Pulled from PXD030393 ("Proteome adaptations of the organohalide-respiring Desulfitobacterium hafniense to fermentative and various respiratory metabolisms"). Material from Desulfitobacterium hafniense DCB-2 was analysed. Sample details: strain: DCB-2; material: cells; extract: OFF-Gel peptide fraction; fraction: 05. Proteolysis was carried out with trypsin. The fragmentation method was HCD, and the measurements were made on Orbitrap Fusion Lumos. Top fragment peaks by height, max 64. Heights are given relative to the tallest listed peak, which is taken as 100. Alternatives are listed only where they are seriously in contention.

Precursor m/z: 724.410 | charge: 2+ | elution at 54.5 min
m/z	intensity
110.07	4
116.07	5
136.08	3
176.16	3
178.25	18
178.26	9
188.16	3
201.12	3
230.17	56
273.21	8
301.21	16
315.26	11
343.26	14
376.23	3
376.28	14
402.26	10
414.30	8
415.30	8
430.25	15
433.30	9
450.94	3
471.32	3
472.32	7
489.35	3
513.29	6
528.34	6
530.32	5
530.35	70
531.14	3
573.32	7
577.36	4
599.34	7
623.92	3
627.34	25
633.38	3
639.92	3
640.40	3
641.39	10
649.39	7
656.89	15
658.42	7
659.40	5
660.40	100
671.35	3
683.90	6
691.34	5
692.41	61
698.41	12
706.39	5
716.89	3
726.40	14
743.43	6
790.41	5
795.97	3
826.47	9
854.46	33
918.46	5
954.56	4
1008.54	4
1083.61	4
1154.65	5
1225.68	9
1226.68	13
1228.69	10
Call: (+229.16)-AEM(+15.99)NVQPGK(+229.16) (high)
Modified residues: a TMT 6/10/11-plex tag on the N-terminus, oxidation on M3 and a TMT 6/10/11-plex tag on K9 | Theoretical neutral mass: 1446.7906 Da | Backbone bonds with an ion: 7 of 8 | From protein: Valine--tRNA ligase (valS, B8FVG4) | Protein positions: 741-749 | Protein's organism: Desulfitobacterium hafniense | Measured neutral mass: 1446.805 Da
Labelled peaks: 230.17: intact tag; 273.21: a1; 301.21: b1; 376.28: y1; 402.26: a2; 430.25: b2; 433.30: y2; 513.29: b3-CH4SO; 530.35: y3; 627.34: b4-CH4SO; 640.40: y4-H2O; 641.39: y4-NH3; 658.42: y4; 691.34: b4; 692.41: precursor-CH4SO^2+; 726.40: b5-CH4SO; 790.41: b5; 854.46: b6-CH4SO; 918.46: b6; 954.56: y7-CH4SO; 1008.54: b8-CH4SO; 1083.61: y8-CH4SO